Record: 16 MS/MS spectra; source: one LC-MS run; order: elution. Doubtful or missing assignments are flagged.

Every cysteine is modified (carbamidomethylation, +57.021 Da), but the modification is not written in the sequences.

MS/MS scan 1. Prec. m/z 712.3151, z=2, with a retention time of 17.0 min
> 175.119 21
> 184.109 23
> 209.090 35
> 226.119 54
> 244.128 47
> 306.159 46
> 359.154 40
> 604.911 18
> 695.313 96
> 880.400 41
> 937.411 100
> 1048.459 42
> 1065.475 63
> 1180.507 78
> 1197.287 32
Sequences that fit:
1. DKDQGGQPYEMR, 99%
Cleavages seen: 7 of 11; Neutral mass: 1422.616 Da
Identified fragments:
  175.12 y1
  226.12 b2-H2O
  244.13 b2
  306.16 y2
  359.15 b3
  695.31 y5
  880.40 y7
  937.41 y8
  1048.46 y9-NH3
  1065.48 y9
  1180.51 y10

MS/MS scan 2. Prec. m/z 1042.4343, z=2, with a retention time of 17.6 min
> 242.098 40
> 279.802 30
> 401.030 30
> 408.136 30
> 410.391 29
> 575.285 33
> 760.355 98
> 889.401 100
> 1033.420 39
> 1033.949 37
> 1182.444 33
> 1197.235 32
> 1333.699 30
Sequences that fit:
1. QMNNSYEDNVEGQNGQEK, 60%
Neutral mass: 2082.854 Da
Identified fragments:
  242.10 b2-H2O
  575.29 y5
  760.36 y7
  889.40 y8
  1033.42 p-H2O++

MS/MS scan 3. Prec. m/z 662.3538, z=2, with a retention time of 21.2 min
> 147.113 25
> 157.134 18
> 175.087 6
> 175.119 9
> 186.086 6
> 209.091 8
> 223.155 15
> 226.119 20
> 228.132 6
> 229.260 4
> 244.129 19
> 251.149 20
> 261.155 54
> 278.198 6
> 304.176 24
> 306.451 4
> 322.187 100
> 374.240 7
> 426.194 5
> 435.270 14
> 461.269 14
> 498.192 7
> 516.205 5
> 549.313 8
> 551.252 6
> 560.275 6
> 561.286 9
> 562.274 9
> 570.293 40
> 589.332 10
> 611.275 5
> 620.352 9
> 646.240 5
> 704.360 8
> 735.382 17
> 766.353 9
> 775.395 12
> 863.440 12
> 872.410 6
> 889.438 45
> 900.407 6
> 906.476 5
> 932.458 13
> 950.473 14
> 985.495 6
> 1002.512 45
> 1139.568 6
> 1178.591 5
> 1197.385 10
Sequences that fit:
1. ALHLNADQSINK, 99%
Cleavages seen: 10 of 11; Neutral mass: 1322.693 Da
Identified fragments:
  147.11 y1
  157.13 a2
  186.09 int. NA
  223.16 int. LH-CO
  244.13 y2-NH3
  251.15 int. LH
  261.16 y2
  304.18 b3-H2O
  322.19 b3
  374.24 y3
  435.27 b4
  461.27 y4
  549.31 b5
  561.29 y10-H2O++
  570.29 y10++
  589.33 y5
  620.35 b6
  704.36 y6
  735.38 b7
  775.40 y7
  863.44 b8
  872.41 y8-NH3
  889.44 y8
  932.46 b9-H2O
  950.47 b9
  985.50 y9-NH3
  1002.51 y9
  1139.57 y10

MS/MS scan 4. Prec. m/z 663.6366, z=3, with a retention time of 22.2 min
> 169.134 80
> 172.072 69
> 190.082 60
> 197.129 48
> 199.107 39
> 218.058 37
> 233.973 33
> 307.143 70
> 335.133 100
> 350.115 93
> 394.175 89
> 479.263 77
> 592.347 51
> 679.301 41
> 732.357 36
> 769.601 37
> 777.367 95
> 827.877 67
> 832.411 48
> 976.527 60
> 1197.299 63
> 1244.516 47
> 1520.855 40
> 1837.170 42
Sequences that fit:
1. NGYTPVLDCHTSHISCK, 99%
Cleavages seen: 8 of 16; Neutral mass: 1987.888 Da
Identified fragments:
  169.13 int. PV-CO
  172.07 b2
  197.13 int. PV
  199.11 int. TP
  307.14 y2
  335.13 b3
  394.18 y3
  679.30 y11++
  777.37 y13++
  827.88 y14++
  832.41 y7
  1244.52 y10

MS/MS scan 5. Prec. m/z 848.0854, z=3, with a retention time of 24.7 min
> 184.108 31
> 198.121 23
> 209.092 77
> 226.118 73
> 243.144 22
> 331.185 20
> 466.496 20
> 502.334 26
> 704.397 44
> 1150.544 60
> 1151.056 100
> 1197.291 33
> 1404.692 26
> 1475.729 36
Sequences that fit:
1. NKPDISTSSHATDEQQVSDTLIR, 60%
Neutral mass: 2541.234 Da
Identified fragments:
  226.12 b2-NH3
  243.14 b2
  502.33 y4
  704.40 y6
  1150.54 y21++
  1151.06 y21++ iso1
  1404.69 y12
  1475.73 y13

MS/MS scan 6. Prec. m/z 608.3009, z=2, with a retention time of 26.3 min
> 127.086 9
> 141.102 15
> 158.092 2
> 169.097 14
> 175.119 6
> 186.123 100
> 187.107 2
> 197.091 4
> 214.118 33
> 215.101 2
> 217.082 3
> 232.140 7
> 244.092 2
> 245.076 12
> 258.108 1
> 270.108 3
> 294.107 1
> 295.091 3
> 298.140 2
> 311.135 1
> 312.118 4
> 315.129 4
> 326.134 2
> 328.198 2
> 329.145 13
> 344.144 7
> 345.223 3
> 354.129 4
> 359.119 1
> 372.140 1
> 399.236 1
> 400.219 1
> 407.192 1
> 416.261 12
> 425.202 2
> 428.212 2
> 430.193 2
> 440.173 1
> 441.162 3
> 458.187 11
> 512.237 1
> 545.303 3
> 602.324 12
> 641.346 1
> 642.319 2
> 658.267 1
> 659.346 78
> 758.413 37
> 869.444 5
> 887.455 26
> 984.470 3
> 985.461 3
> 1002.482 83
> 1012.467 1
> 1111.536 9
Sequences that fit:
1. NEDVVEINQR, 90%
2. NEDVVENIQR, 5%
Cleavages seen: 5 of 9; Neutral mass: 1214.587 Da
Identified fragments under the best match:
  158.09 y1-NH3
  175.12 y1
  244.09 b2
  326.13 int. EDV-H2O
  344.14 int. EDV
  359.12 b3
  430.19 a4
  440.17 b4-H2O
  441.16 b4-NH3
  458.19 b4
  642.32 y5-NH3
  659.35 y5
  758.41 y6

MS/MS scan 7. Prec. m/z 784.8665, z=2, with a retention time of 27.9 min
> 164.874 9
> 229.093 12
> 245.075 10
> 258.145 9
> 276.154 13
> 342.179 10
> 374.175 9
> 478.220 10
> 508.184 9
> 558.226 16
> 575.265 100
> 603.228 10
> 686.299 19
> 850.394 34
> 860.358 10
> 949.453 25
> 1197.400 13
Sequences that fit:
1. YDNNLVFQPSDEK, 90%
Cleavages seen: 5 of 12; Neutral mass: 1567.718 Da
Identified fragments:
  229.09 int. NN
  245.08 int. DE
  258.15 y2-H2O
  276.15 y2
  342.18 int. NNL
  478.22 y4
  575.27 y5
  686.30 y6-NH3
  850.39 y7
  949.45 y8

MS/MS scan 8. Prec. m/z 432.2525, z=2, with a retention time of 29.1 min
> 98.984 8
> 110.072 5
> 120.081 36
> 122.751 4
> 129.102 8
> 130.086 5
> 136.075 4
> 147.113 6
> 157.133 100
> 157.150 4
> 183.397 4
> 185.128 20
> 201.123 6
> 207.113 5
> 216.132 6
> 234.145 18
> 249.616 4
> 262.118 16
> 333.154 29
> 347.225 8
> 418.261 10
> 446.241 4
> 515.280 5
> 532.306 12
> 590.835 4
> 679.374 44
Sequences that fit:
1. AIFNALSK, 99%
Cleavages seen: 6 of 7; Neutral mass: 862.490 Da
Identified fragments:
  120.08 imm. F
  129.10 y1-H2O
  130.09 y1-NH3
  147.11 y1
  157.13 a2
  185.13 b2
  201.12 y4-NH3++
  216.13 y2-H2O
  234.15 y2
  262.12 int. FN
  333.15 int. FNA
  347.23 y3
  418.26 y4
  446.24 b4
  515.28 y5-NH3
  532.31 y5
  679.37 y6

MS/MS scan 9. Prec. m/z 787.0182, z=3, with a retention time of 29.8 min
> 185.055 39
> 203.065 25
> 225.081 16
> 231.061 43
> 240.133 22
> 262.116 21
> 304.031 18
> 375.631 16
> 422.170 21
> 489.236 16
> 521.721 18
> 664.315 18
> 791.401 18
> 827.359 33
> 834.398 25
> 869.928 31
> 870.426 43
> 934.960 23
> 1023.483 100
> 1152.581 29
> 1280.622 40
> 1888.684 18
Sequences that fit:
1. DDFNEASNSVEKPVYELCDK, 90%
Cleavages seen: 7 of 19; Neutral mass: 2358.033 Da
Identified fragments:
  203.07 a2
  231.06 b2
  262.12 int. FN
  422.17 y3
  489.24 int. PVYE
  827.36 y6
  834.40 y14++
  869.93 y15++
  870.43 y15++ iso1
  1023.48 y8
  1280.62 y10

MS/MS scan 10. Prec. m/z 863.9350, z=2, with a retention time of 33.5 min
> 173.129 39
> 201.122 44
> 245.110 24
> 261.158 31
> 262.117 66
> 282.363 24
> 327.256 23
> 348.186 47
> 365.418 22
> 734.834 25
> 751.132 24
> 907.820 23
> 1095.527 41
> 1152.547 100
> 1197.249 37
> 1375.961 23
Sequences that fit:
1. SIFNLGGSSGTSTGLSGGK, 90%
Cleavages seen: 5 of 18; Neutral mass: 1725.855 Da
Identified fragments:
  173.13 a2
  201.12 b2
  261.16 y3
  262.12 int. FN
  348.19 b3
  1095.53 y13
  1152.55 y14

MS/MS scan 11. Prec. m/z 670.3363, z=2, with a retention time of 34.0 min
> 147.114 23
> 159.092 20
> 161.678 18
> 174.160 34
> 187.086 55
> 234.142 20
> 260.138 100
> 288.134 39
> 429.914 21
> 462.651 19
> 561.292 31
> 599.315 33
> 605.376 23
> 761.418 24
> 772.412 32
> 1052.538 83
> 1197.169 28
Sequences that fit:
1. TWGSFSLNVNSK, 90%
Cleavages seen: 5 of 11; Neutral mass: 1338.658 Da
Identified fragments:
  147.11 y1
  159.09 imm. W
  234.14 y2
  260.14 a2
  288.13 b2
  561.29 y5
  761.42 y7
  1052.54 y10

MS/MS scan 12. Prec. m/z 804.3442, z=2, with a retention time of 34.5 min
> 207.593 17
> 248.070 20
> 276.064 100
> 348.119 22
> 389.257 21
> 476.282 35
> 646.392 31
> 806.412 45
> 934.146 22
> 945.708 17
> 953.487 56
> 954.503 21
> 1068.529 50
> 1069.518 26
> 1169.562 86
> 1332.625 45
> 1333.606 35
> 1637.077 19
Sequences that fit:
1. DCYTDFCGLSITR, 99%
Cleavages seen: 8 of 12; Neutral mass: 1606.674 Da
Identified fragments:
  248.07 a2
  276.06 b2
  389.26 y3
  476.28 y4
  646.39 y6
  806.41 y7
  953.49 y8
  1068.53 y9
  1169.56 y10
  1332.63 y11

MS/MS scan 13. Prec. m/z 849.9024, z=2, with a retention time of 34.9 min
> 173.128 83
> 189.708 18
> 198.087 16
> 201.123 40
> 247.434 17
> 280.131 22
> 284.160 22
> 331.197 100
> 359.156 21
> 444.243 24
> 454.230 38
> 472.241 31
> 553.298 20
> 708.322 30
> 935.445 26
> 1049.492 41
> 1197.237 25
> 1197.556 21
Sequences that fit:
1. SLTNSFNNLDFDPSK, 90%
Cleavages seen: 5 of 14; Neutral mass: 1697.790 Da
Identified fragments:
  173.13 a2
  201.12 b2
  284.16 b3-H2O
  331.20 y3
  708.32 y6
  935.45 y8
  1049.49 y9

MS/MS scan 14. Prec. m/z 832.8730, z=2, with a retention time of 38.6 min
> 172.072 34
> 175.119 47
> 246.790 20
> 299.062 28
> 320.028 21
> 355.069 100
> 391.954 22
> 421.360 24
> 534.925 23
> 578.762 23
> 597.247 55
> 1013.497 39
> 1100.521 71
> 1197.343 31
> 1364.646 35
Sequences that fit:
1. NGETYSGFLVFCDR, 90%
Cleavages seen: 6 of 13; Neutral mass: 1663.731 Da
Identified fragments:
  172.07 b2
  175.12 y1
  597.25 y4
  1013.50 y8
  1100.52 y9
  1364.65 y11

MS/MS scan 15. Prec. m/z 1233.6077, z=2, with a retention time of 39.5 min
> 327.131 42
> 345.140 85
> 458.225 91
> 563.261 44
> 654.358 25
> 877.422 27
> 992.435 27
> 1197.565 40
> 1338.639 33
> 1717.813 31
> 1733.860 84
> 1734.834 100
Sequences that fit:
1. DTQLFKPNGVNIFDSNLGMNNK, 90%
Cleavages seen: 5 of 21; Neutral mass: 2465.201 Da
Identified fragments:
  327.13 b3-H2O
  345.14 b3
  458.23 b4
  563.26 y5
  877.42 y8
  992.44 y9

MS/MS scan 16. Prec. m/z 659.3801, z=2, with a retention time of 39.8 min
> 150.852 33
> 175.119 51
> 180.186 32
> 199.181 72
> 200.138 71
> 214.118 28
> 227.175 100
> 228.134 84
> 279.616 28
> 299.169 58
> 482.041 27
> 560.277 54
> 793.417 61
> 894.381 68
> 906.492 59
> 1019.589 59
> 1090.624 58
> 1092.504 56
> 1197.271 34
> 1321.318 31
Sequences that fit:
1. NLALIQTEFIR, 99%
Cleavages seen: 5 of 10; Neutral mass: 1316.746 Da
Identified fragments:
  175.12 y1
  199.18 int. LI-CO
  200.14 a2
  227.18 int. LI
  228.13 b2
  299.17 b3
  793.42 y6
  906.49 y7
  1019.59 y8
  1090.62 y9

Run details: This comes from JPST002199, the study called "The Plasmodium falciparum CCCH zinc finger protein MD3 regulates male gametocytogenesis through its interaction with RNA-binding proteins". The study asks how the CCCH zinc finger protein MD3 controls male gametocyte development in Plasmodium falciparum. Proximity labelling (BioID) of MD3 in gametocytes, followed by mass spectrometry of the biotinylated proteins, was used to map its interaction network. Recorded for this sample: organism: Plasmodium falciparum. Digestion protease: trypsin. Peptides were fragmented with HCD.